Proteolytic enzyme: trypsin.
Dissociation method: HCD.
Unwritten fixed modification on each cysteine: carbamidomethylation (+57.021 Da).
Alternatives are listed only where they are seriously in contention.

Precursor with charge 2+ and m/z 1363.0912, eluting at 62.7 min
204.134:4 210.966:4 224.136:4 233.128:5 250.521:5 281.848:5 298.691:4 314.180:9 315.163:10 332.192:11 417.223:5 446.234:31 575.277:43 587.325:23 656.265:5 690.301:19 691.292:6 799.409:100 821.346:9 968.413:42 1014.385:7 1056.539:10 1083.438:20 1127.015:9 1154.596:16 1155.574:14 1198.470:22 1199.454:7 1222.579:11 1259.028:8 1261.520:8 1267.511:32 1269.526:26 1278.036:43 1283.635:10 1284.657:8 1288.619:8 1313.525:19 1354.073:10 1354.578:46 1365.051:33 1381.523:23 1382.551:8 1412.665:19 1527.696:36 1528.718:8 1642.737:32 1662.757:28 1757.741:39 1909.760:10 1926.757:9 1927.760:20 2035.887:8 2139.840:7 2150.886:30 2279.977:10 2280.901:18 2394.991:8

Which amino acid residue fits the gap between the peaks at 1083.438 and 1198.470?
Gap of 115.032 observed, consistent with residue mass 115.027 for aspartate (D).

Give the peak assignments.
[(204.134, "y2 +GK"), (332.192, "y3 +Q"), (446.234, "y4 +N"), (575.277, "y5 +E"), (690.301, "y6 +D"), (821.346, "y7 +M"), (968.413, "y8 +F"), (1083.438, "y9 +D"), (1198.470, "y10 +D"), (1926.757, "y16"), (1278.036, "y21++"), (587.325, "b5"), (799.409, "b7 +PD"), (1154.596, "b10 +QQV"), (1283.635, "b11 +E"), (1412.665, "b12 +E"), (1527.696, "b13 +D"), (1642.737, "b14 +D"), (1757.741, "b15 +D"), (2035.887, "b17 +FM"), (2150.886, "b18 +D"), (2279.977, "b19 +E"), (1261.520, "b21++ +NQ"), (314.180, "y3-H2O"), (315.163, "y3-NH3"), (1909.760, "y16-NH3"), (1269.526, "y21-NH3++"), (1354.073, "precursor-H2O++"), (1354.578, "precursor-NH3++"), (417.223, "internal PYR"), (1927.760, "y16 iso1")]

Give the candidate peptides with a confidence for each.
VAPYRPDQQVEEDDDFMDENQGK (0.99)

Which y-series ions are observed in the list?
y2, y3, y4, y5, y6, y7, y8, y9, y10, y16 and y21.

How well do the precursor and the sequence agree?
The error is +2.5 ppm relative to the theoretical m/z of 1363.0878.